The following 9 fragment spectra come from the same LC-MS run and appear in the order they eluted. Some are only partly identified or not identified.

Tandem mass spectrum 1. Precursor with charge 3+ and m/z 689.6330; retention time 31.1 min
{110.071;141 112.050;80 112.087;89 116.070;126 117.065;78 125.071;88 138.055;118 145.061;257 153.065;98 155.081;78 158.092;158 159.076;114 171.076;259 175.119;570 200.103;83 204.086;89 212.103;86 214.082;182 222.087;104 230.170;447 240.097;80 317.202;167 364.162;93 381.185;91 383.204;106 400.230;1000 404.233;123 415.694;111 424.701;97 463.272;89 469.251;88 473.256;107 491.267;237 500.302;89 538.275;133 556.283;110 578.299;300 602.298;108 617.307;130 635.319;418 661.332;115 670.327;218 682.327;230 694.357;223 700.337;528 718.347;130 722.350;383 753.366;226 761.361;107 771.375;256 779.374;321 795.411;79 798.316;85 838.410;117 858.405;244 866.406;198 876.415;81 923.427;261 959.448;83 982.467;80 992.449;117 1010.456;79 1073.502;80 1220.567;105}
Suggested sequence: [TMT6plex]-SSSSGSGSGSTSAGSSS[Phospho]PGAR
P(correct): 95%
Could also be: [TMT6plex]-SSSSGSGSGSTSAGSS[Phospho]SPGAR, 5%
Error: +0.9 ppm | Cleavages seen: 13 of 20 | Protein: Aspartyl/asparaginyl beta-hydroxylase (ASPH, Q12797) | Location: 13-33 | Measured neutral mass: 2065.877 Da
Ion assignments, assuming the first:
y1+ 175.12
y4+ 400.23
y8+ 798.32
b1+ 317.20
b2+ 404.23
b3+ 491.27
b4+ 578.30
b5+ 635.32
b6+ 722.35
b7+ 779.37
b8+ 866.41
b9+ 923.43
b10+ 1010.46
y1-NH3+ 158.09
y4-NH3+ 383.20
y5-H3PO4+ 469.25
y6-H3PO4+ 556.28
y8-H3PO4+ 700.34
y9-H3PO4+ 771.38
y10-H3PO4+ 858.41
y11-H3PO4+ 959.45
b3-H2O+ 473.26
b5-H2O+ 617.31
b7-H2O+ 761.36
b10-H2O+ 992.45
a3+ 463.27
a6+ 694.36
a8+ 838.41
a10+ 982.47
internal SG-CO 117.07
internal SG 145.06
internal PG 155.08
internal SA 159.08
imm(R-NH3) 112.09
whole tag 230.17

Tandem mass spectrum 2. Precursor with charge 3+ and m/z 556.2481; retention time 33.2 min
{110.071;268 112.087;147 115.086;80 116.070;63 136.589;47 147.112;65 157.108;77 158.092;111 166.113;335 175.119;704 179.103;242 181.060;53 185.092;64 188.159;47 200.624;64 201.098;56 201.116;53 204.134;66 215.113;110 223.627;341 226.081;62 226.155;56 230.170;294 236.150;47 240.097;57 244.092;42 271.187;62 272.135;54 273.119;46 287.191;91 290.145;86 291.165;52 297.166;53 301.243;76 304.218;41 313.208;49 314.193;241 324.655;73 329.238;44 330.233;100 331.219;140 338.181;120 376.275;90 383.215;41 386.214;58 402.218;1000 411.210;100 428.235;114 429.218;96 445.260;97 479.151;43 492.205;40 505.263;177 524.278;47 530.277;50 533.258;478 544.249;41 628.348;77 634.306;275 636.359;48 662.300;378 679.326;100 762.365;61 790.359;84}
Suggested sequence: [TMT6plex]-GDMEQNDSDN[Deamidated]RR
P(correct): 90%
Error: +0.5 ppm | Cleavages seen: 9 of 11 | Protein: Ras GTPase-activating protein-binding protein 2 (G3BP2, Q9UN86) | Location: 312-323 | Measured neutral mass: 1665.722 Da
Ion assignments:
y1+ 175.12
y2+ 331.22
y2++ 166.11
y3++ 223.63
y5++ 324.66
b1+ 287.19
b2+ 402.22
b3+ 533.26
b4+ 662.30
b5+ 790.36
y1-H2O+ 157.11
y1-NH3+ 158.09
y2-H2O+ 313.21
y2-NH3+ 314.19
y3-H2O+ 428.24
y3-NH3+ 429.22
y3-NH3++ 215.11
y4-NH3+ 544.25
y4-H2O++ 272.14
a3+ 505.26
a4+ 634.31
a5+ 762.37
imm(R-NH3) 112.09
whole tag 230.17

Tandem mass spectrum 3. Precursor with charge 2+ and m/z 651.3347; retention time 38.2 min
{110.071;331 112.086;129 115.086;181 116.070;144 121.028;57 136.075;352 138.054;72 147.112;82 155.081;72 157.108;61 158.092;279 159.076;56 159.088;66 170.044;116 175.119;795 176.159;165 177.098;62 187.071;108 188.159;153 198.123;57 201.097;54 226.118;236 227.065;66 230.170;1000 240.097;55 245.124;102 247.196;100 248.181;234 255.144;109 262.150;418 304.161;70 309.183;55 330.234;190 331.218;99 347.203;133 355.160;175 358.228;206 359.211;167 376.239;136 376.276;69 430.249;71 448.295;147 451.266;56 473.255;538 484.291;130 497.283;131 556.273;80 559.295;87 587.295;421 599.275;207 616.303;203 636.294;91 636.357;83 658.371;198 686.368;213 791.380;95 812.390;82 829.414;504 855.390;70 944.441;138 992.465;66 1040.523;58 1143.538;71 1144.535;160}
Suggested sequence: [TMT6plex]-QN[Deamidated]NVPQESR
P(correct): 99%
Error: -2.0 ppm | Cleavages seen: 6 of 8 | Protein: Mediator of RNA polymerase II transcription subunit 23 (MED23, Q9ULK4) | Location: 745-753 | Measured neutral mass: 1300.655 Da
Ion assignments:
y1+ 175.12
y2+ 262.15
y5+ 616.30
y7+ 829.41
y8+ 944.44
b1+ 358.23
b2+ 473.26
b3+ 587.30
b4+ 686.37
b7+ 1040.52
y1-H2O+ 157.11
y1-NH3+ 158.09
y2-NH3+ 245.12
y5-NH3+ 599.28
y7-NH3+ 812.39
a1+ 330.23
a4+ 658.37
internal PQ-CO 198.12
internal PQ 226.12
internal PQE 355.16
imm(R-NH3) 112.09
whole tag 230.17

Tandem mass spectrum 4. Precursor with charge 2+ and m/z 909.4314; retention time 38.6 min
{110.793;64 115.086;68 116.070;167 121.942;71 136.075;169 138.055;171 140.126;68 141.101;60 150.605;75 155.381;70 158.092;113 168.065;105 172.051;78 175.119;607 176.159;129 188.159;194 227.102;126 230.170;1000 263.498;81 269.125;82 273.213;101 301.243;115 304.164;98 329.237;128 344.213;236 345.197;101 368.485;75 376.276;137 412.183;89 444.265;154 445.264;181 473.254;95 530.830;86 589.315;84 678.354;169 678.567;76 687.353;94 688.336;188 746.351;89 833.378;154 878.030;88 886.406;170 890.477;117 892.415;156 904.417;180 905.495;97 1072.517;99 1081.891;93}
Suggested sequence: [TMT6plex]-NEGSESAPEGQAQQ[Deamidated]R
P(correct): 80%
Could also be: [TMT6plex]-NEGSESAPEGQAQ[Deamidated]QR, 5%; [TMT6plex]-NEGSESAPEGQAQQR at M+1, 5%
Protein: Y-box-binding protein 1 (YBX1, P67809) | Location: 171-185 | Measured neutral mass: 1816.848 Da
Ion assignments, assuming the first:
y1+ 175.12
y2+ 304.16
y6+ 688.34
b1+ 344.21
b2+ 473.25
b5+ 746.35
b6+ 833.38
b7+ 904.42
y1-NH3+ 158.09
b7-H2O+ 886.41
a2+ 445.26
internal PEGQ 412.18
whole tag 230.17

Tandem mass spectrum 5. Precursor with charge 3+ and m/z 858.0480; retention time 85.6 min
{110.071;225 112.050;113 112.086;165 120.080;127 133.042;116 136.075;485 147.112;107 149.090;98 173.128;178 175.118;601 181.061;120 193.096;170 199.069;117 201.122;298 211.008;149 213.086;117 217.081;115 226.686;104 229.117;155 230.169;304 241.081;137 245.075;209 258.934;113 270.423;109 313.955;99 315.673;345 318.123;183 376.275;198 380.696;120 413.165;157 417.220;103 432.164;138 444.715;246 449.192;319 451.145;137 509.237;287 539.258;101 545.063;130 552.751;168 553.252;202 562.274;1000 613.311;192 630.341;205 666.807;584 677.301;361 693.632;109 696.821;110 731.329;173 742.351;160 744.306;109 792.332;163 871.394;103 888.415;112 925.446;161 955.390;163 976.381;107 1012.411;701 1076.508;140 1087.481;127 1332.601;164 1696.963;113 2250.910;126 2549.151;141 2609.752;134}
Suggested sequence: [TMT6plex]-REDEEESLN[Deamidated]EVGYDDIGGC[Carbamidomethyl]R
P(correct): 90%
Error: -0.5 ppm | Cleavages seen: 13 of 19 | Protein: Transitional endoplasmic reticulum ATPase (VCP, P55072) | Location: 191-210 | Measured neutral mass: 2571.122 Da
Ion assignments:
y1+ 175.12
y4+ 449.19
y5+ 562.27
y6+ 677.30
y7+ 792.33
y8+ 955.39
y9+ 1012.41
b3+ 630.34
b3++ 315.67
b5+ 888.42
b5++ 444.72
b6++ 509.24
b7++ 552.75
b9+ 1332.60
b9++ 666.81
b10++ 731.33
y2-NH3+ 318.12
y4-NH3+ 432.16
b3-NH3+ 613.31
b4-NH3+ 742.35
b5-NH3+ 871.39
internal SL-CO 173.13
internal ES-H2O 199.07
internal SL 201.12
internal ES 217.08
internal LN[Deamidated] 229.12
internal ED 245.08
internal GYDD 451.15
imm(R-NH3) 112.09
imm(C(cam)) 133.04
imm(Y) 136.08
whole tag 230.17
b7++ iso1 553.25

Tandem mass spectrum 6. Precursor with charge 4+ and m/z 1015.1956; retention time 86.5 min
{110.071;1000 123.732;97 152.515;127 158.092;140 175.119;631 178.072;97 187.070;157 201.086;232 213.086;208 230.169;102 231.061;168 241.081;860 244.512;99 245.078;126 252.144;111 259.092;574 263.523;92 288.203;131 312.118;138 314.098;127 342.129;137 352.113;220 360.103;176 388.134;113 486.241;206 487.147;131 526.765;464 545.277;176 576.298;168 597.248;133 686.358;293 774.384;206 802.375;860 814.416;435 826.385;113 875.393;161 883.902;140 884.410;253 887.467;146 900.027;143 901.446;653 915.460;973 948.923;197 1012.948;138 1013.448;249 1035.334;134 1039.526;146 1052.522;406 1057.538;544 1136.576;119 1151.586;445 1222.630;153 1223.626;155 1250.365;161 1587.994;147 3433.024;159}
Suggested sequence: [TMT6plex]-EGEQEIHVAQGEDDEEEEEEAEEEGVSGASLSSHR at M+2
P(correct): 90%
Cleavages seen: 15 of 34 | Protein: Pericentriolar material 1 protein (PCM1, Q15154) | Location: 608-642 | Measured neutral mass: 4056.753 Da (M+2 peak)
Ion assignments:
y1+ 175.12
y4+ 486.24
y6+ 686.36
y8+ 814.42
y9+ 901.45
y11+ 1057.54
b3+ 545.28
b5+ 802.38
b6+ 915.46
b7+ 1052.52
b7++ 526.77
b8+ 1151.59
b8++ 576.30
b9+ 1222.63
b13++ 826.39
b14++ 883.90
b16++ 1012.95
y1-NH3+ 158.09
y11-H2O+ 1039.53
b14-NH3++ 875.39
a5+ 774.38
a6+ 887.47
internal GE 187.07
internal EA 201.09
internal DD 231.06
internal EE-H2O 241.08
internal ED 245.08
internal EE 259.09
internal EDD 360.10
internal EEE 388.13
imm(H) 110.07
whole tag 230.17
b14++ iso1 884.41
b16++ iso1 1013.45
b9+ iso1 1223.63

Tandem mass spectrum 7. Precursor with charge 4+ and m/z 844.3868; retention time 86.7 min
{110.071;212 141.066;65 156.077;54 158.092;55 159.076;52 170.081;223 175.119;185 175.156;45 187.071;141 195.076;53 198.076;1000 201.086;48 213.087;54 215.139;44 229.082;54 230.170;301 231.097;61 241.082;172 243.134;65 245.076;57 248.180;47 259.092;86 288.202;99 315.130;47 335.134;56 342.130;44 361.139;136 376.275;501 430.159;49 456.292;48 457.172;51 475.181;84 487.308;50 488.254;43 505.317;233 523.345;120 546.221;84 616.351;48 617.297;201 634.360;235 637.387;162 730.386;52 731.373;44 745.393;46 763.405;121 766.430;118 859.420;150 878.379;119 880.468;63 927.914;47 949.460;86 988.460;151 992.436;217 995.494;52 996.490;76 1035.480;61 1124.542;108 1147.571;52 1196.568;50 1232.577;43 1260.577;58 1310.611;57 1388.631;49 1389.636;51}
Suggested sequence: [TMT6plex]-EEELEETGNQHN[Deamidated]DVEIEEAGEEEEK[TMT6plex]
P(correct): 70%
Could also be: [TMT6plex]-EEELEETGN[Deamidated]QHNDVEIEEAGEEEEK[TMT6plex], 20%; [TMT6plex]-EEELEETGNQ[Deamidated]HNDVEIEEAGEEEEK[TMT6plex], 5%
Protein: Pinin (PNN, Q9H307) | Location: 316-340 | Measured neutral mass: 3373.518 Da
Ion assignments, assuming the first:
y1+ 376.28
y2+ 505.32
y3+ 634.36
y4+ 763.41
y6+ 949.46
b2+ 488.25
b3+ 617.30
b4+ 730.39
b5+ 859.42
b6+ 988.46
b9+ 1260.58
b10+ 1388.63
b13++ 878.38
b14++ 927.91
b15++ 992.44
y2-H2O+ 487.31
y3-H2O+ 616.35
y4-H2O+ 745.39
a9+ 1232.58
imm(H) 110.07
whole tag 230.17
b10+ iso1 1389.64

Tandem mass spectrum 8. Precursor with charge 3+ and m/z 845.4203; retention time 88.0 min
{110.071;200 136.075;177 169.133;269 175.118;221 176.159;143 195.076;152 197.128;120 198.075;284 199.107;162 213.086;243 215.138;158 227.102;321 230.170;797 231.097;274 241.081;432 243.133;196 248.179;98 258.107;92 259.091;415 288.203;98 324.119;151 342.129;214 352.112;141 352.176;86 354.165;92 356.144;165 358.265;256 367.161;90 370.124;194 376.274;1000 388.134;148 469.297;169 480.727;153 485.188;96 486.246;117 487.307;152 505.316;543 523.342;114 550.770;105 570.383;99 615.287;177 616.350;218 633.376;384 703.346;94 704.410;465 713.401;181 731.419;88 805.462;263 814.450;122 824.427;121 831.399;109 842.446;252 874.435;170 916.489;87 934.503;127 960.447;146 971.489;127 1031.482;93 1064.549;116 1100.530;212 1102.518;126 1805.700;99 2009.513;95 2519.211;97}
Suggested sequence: K[TMT6plex]PEEEEEEELEETAQEK[TMT6plex]
P(correct): 75%
Could also be: [TMT6plex]-KPEEEEEEELEETAQEK[TMT6plex], 20%
Protein: U3 small nucleolar RNA-interacting protein 2 (RRP9, O43818) | Location: 62-78 | Measured neutral mass: 2533.239 Da
Ion assignments, assuming the first:
y1+ 376.27
y2+ 505.32
y3+ 633.38
y4+ 704.41
y5+ 805.46
y6+ 934.50
b4+ 713.40
b5+ 842.45
b6+ 971.49
b6++ 486.25
b7+ 1100.53
b7++ 550.77
b8++ 615.29
y1-H2O+ 358.27
y2-H2O+ 487.31
y3-NH3+ 616.35
y6-H2O+ 916.49
b5-H2O+ 824.43
a5+ 814.45
internal PEE 356.14
internal EEE-H2O 370.12
internal EEE 388.13
internal PEEE 485.19
whole tag 230.17

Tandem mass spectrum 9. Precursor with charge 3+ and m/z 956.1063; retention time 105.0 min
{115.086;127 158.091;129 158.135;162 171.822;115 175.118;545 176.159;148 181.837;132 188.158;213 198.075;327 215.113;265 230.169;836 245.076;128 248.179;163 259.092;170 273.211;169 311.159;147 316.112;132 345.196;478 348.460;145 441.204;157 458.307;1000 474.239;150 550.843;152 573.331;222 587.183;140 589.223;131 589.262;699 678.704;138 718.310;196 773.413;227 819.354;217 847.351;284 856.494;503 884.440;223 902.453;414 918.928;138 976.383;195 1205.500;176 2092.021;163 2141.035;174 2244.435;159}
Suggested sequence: [TMT6plex]-N[Deamidated]EDEEEEEEEK[TMT6plex]DEAEDLLGR
P(correct): 99%
Error: +1.4 ppm | Cleavages seen: 11 of 19 | Protein: FACT complex subunit SPT16 (SUPT16H, Q9Y5B9) | Location: 434-453 | Measured neutral mass: 2865.297 Da
Ion assignments:
y1+ 175.12
y4+ 458.31
y5+ 573.33
y7+ 773.41
y8+ 902.45
b1+ 345.20
b2+ 474.24
b3+ 589.26
b4+ 718.31
b5+ 847.35
b6+ 976.38
y1-NH3+ 158.09
y2-NH3+ 215.11
y8-H2O+ 884.44
a5+ 819.35
internal ED 245.08
internal EE 259.09
internal DEA 316.11
whole tag 230.17

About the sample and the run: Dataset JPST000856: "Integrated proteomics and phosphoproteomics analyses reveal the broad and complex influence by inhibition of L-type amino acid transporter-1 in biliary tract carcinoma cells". This one is from Homo sapiens. The sample: strain: KKU-100; material: biliary tract cancer cells; extract: whole proteome. The digestion used trypsin. Tandem mass spectra were obtained on Q Exactive.